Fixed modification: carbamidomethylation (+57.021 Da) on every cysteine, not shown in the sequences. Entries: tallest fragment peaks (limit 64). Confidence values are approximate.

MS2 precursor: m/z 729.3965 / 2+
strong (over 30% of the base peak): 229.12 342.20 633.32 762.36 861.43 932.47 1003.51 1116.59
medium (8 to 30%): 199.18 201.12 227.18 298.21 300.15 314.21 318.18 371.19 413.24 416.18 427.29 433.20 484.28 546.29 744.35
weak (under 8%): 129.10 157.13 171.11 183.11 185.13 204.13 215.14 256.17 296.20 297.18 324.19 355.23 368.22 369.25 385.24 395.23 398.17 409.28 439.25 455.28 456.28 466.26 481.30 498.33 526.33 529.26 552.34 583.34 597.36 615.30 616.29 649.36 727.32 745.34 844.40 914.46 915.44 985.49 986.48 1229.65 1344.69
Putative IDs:
1) LDLLAAVESLDNGK, 99%
Modified residues: none; Formula: C63H108N16O23; Calculated monoisotopic mass: 1456.7773 Da; Precursor mass error: +0.8 ppm; Explained intensity: 89%; Protein: Aldehyde dehydrogenase (SMACR_08869, A0A8S8ZEQ2); Position in protein: 98-111; Taxon: Sordaria macrospora; Order not fixed by the main ion series: G13-K14
Interpreted peaks: 129.10: y1-H2O, 157.13: internal-LA-CO, 171.11: internal-AV, 185.13: internal-LA, 199.18: internal-LL-CO, 201.12: a2, 204.13: y2, 227.18: internal-LL, 229.12: b2, 256.17: internal-LAA, 298.21: internal-LLA, 300.15: internal-AVE, 314.21: a3, 318.18: y3, 324.19: b3-H2O, 342.20: b3, 355.23: internal-LAAV, 369.25: internal-LLAA, 371.19: internal-AAVE, 413.24: internal-DLLA, 416.18: y4-NH3, 427.29: a4, 433.20: y4, 455.28: b4, 498.33: a5, 526.33: b5, 529.26: y5-NH3, 546.29: y5, 597.36: b6, 615.30: y6-H2O, 616.29: y6-NH3, 633.32: y6, 744.35: y7-H2O, 745.34: y7-NH3, 762.36: y7, 844.40: y8-NH3, 861.43: y8, 914.46: y9-H2O, 915.44: y9-NH3, 932.47: y9, 985.49: y10-H2O, 986.48: y10-NH3, 1003.51: y10, 1116.59: y11, 1344.69: y13

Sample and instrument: The biological source of the sample is Sordaria macrospora. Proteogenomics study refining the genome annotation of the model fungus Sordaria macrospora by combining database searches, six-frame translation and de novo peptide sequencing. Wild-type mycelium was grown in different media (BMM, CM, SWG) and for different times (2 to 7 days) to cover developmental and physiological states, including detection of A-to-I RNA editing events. Recorded for this sample: strain: R19027 (wild type); genotype: wild type; genome: PRJNA391581; material: mycelium; time: 7 days; medium: BMM liquid medium; method: trypsin digestion, pH 8. Digestion enzyme: trypsin.